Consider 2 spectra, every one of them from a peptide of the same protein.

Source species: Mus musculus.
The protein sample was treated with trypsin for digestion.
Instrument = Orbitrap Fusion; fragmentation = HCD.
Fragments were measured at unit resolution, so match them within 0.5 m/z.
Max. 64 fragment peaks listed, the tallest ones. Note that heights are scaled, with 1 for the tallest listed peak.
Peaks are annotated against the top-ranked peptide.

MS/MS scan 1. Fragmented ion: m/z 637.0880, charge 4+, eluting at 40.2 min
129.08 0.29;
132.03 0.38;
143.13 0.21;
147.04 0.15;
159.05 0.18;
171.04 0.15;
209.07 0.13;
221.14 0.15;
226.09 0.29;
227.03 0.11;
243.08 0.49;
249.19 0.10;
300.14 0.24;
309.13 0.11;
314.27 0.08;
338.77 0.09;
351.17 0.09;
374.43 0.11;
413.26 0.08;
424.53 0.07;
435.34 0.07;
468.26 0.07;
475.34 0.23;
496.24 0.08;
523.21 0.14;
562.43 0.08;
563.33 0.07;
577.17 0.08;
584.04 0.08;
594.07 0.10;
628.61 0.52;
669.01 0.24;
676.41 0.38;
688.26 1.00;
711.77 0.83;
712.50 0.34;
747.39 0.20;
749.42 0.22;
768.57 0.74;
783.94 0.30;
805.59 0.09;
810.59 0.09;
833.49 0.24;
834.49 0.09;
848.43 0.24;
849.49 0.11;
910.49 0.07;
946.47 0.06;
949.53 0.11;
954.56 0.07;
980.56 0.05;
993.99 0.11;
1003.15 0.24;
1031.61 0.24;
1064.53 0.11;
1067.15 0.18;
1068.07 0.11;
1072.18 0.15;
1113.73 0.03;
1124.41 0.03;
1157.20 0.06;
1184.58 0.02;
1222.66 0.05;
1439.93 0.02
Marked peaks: y19^3 (688.26) | y20^3 (711.77) | y22^3 (768.57) | b2 (243.08) | y5 (676.41) | y14^2 (783.94) | b2-NH3 (226.09) | y1-H2O (129.08) | y15^2 (833.49) | y18^3 (669.01) | b3 (300.14) | y18^2 (1003.15) | y19^2 (1031.61) | y7 (848.43) | y8^2 (475.34) | b8-H2O or y21^3 (749.42) | y6 (747.39) | y20^2 (1067.15) | y1 (147.04) | b6-H2O or y14^3 (523.21) | y6^2 (374.43) | y9 (1064.53) | y8 (949.53) | y18-H2O^2 (993.99) | y5^2 (338.77) | b4 (413.26) | y17^2 (954.56)
ID: NQGLAGPELVKDTGTDTTAPRYLK
Chance of being right: 99%
Competing matches: -

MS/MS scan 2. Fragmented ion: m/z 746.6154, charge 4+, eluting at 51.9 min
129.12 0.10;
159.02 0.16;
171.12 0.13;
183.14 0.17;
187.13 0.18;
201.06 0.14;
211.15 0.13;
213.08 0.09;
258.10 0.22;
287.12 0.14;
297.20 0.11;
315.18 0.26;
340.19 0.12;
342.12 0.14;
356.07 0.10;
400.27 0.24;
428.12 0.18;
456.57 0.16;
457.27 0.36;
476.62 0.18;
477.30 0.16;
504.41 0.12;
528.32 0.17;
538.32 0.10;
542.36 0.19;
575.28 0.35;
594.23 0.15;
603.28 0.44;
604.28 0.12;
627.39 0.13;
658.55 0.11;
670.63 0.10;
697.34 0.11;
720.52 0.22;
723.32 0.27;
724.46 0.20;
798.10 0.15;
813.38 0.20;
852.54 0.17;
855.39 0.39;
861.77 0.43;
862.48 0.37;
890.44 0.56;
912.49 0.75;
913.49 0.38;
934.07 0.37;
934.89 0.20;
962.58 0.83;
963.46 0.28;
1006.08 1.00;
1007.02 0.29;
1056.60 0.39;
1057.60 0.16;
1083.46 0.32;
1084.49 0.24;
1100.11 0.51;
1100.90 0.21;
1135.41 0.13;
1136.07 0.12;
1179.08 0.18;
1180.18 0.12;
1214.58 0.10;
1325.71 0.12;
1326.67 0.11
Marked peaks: y18^2 (1006.08) | y17^2 (962.58) | y15^2 (890.44) | y20^2 (1100.11) | b15^2 (603.28) | y14^2 (861.77) | y19^2 (1056.60) | y16^2 (934.07) | y5 (723.32) | b4 (315.18) | a5 (400.27) | y11^2 (720.52) | b3 (258.10) | y13^2 (813.38) | y4-H2O (542.36) | b5 (428.12) | y22^2 (1179.08) | a7 (528.32) | imm W (159.02) | a4 (287.12) | y21^2 (1135.41) | b8 or y9^2 (627.39) | b4-H2O (297.20) | y23^2 (1214.58) | y1-H2O (129.12) | b7-H2O (538.32)
ID: SGLGLGAASASTSGSGPADSVMRQDYRAWK
Chance of being right: 98%
Competing matches: -

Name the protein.
Microtubule-associated protein 6 (Map6, Q7TSJ2).

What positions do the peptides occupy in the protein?
SGLGLGAASASTSGSGPADSVMRQDYRAWK (98-127), NQGLAGPELVKDTGTDTTAPRYLK (762-785).

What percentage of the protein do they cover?
That is 54 of 906 residues, so 6%.